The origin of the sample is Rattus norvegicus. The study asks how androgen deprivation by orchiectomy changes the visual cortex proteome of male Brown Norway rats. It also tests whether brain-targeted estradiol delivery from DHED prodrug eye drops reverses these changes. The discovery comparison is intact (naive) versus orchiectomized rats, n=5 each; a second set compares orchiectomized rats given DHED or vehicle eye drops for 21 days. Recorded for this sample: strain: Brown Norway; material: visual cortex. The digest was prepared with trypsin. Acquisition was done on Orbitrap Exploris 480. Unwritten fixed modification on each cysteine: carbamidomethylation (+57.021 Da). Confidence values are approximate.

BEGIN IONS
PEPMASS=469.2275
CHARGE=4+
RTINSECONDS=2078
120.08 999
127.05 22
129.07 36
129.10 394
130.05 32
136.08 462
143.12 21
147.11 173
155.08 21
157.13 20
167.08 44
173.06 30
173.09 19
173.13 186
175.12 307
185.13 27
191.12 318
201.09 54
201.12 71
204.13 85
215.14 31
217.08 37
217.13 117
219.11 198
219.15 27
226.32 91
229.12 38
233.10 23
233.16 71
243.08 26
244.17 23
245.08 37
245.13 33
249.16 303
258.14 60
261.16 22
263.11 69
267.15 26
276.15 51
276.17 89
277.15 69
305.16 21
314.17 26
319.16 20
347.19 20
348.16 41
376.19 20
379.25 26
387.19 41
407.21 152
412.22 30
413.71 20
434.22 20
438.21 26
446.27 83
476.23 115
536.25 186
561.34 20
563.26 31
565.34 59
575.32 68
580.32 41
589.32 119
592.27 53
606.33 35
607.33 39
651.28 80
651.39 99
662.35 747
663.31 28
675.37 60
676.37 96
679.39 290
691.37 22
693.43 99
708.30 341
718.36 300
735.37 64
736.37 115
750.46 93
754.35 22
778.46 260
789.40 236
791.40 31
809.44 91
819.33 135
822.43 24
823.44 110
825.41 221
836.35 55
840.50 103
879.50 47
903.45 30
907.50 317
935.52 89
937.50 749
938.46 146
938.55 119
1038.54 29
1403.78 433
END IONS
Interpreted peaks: y1 +R (175.12), y2 +T (276.17), y3 +M (407.21), y4 +E (536.25), y5 +D (651.28), y6 +G (708.30), y7 +Q (836.35), b3 +KIH (379.25), b6 +GGS (580.32), b7 +V (679.39), b8 +V (778.46), b9 +E (907.50), b10 +M (1038.54), y7-NH3 (819.33), a7 (651.39), a8 (750.46), a9 (879.50)
Candidate: KIHGGSVVEMQGDEMTR - very high
PTMs: none
Monoisotopic mass: 1872.8822 Da
Precursor mass error: -0.7 ppm
Matched intensity: 22%
Bonds covered: 12 of 16
Protein: Isocitrate dehydrogenase [NADP] cytoplasmic (Idh1, P41562)
Species: Rattus norvegicus
Neutral mass: 1872.881 Da
Stretches of unproven order: K1-H3, G4-S6
Likely also present: LYSESLAR (2+), giving b2 (277.15), y4 (446.27), y5 (575.32), y6 (662.35), y7 (825.41)